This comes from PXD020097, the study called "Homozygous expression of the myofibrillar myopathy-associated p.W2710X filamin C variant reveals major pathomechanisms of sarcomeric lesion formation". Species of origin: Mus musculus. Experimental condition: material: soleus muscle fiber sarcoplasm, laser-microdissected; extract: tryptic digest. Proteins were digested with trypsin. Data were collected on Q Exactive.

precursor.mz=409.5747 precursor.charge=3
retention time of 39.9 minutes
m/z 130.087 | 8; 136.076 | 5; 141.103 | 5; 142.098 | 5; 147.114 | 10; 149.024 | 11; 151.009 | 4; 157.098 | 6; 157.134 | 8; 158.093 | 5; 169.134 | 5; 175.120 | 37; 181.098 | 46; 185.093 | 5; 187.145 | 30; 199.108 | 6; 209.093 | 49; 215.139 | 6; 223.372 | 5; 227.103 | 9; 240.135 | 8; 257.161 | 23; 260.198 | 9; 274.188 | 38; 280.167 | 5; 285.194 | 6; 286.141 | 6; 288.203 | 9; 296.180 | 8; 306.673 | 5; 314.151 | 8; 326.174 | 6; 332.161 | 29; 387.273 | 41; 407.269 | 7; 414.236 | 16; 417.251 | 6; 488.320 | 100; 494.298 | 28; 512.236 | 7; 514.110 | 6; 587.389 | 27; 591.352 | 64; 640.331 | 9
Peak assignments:
mz,ion
175.12,y1 +R
274.19,y2 +V
387.27,y3 +I
488.32,y4 +T
587.39,y5 +V
157.10,b1 +[Carbamidomethyl]-V
285.19,b2 +K
414.24,b3 +E
640.33,b5 +PE
158.09,y1-NH3
257.16,y2-NH3
199.11,b3-NH3++
187.15,internal TI-CO
209.09,internal EP-H2O
215.14,internal TI
227.10,internal EP
326.17,internal PEV
Sequences that fit:
* [Carbamidomethyl]-VKEPEVTIVR, likely
* VK[Carbamidomethyl]EPEVTIVR, long shot
The site of the modification is ambiguous.
Observed mass: 1225.702 Da